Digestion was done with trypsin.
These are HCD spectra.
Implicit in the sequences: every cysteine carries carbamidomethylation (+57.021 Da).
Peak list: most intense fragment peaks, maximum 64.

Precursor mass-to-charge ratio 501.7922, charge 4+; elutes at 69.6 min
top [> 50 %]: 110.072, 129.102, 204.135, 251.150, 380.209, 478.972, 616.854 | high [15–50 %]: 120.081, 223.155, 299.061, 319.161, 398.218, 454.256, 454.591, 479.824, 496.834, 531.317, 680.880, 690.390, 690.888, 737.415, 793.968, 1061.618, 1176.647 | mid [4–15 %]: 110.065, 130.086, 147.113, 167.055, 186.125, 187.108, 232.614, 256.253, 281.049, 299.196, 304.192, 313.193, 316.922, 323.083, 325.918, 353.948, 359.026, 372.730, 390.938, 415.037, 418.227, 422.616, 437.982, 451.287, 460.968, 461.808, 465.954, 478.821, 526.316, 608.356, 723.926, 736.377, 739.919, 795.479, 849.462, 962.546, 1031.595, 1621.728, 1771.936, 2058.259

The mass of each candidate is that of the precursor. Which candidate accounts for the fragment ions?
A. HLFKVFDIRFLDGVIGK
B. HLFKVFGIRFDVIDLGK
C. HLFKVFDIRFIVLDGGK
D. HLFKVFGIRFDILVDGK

It's D: HLFKVFGIRFDILVDGK. Ion types: b and y; matched: 9 for A, 12 for B, 9 for C and 17 for D.

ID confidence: 99%
Assignments:
  204.135 y2
  251.150 b2
  129.102 y1-H2O
  110.072 Imm-H
  616.854 y11²⁺
  380.209 y7²⁺
  454.591 b11³⁺ 13C
  454.256 b11³⁺
  319.161 y3
  737.415 b12²⁺
  680.880 b11²⁺
  690.888 y12²⁺ 13C
  223.155 a2
  690.390 y12²⁺
  120.081 Imm-F
  398.218 b3
  793.968 b13²⁺
  531.317 y5
  304.192 b5-H2O²⁺
  418.227 y4
  313.193 b5²⁺
  130.086 y1-NH3
  147.113 y1
  739.919 y13²⁺
  186.125 y2-H2O
  526.316 b4
  608.356 b5-NH3
  187.108 y2-NH3